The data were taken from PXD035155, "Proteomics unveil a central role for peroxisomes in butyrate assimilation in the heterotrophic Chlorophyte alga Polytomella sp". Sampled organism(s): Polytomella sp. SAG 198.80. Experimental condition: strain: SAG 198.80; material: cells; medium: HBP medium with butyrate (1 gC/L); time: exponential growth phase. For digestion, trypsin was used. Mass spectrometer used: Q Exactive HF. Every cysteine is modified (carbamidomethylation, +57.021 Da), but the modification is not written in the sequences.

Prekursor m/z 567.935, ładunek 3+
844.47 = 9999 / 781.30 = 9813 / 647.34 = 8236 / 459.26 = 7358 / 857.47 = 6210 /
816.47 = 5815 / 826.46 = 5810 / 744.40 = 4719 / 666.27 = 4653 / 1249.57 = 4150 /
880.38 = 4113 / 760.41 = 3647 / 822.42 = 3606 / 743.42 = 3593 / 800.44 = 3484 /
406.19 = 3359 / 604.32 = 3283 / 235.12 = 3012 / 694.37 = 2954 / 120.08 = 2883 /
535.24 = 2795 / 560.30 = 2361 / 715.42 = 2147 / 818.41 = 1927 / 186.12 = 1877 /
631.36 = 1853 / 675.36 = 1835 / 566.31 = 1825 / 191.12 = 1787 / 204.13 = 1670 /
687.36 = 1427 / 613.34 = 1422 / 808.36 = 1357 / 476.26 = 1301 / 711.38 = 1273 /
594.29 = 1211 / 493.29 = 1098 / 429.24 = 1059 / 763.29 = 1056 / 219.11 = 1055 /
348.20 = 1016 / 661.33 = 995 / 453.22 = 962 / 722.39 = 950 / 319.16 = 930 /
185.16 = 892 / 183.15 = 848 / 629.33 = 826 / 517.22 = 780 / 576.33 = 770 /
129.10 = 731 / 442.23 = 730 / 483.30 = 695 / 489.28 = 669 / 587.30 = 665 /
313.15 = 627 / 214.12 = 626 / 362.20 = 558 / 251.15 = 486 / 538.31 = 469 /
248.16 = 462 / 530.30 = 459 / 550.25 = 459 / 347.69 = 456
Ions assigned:
- 204.13: y2 +GK
- 319.16: y3 +N(deam)
- 406.19: y4 +S
- 535.24: y5 +E
- 666.27: y6 +M
- 781.30: y7 +D
- 1249.57: y11
- 219.11: b2 +FA
- 453.22: b4 +PH
- 566.31: b5 +I
- 694.37: b6 +Q
- 347.69: b6^2
- 822.42: b7 +Q
- 129.10: y1-H2O
- 186.12: y2-H2O
- 517.22: y5-H2O
- 763.29: y7-H2O
- 191.12: a2
- 538.31: a5
- 348.20: PHI internal
- 476.26: PHIQ internal
- 604.32: PHIQQ internal
- 120.08: Imm-F
Match: FAPHIQQVDMESN(deam)GK
Confidence: 99%
PTMs: deamidation on N13 | Monoisotopic mass: 1700.7828 Da | Precursor neutral mass: 1700.783 Da | Residues the ladder does not order: F1-A2, P3-H4, G14-K15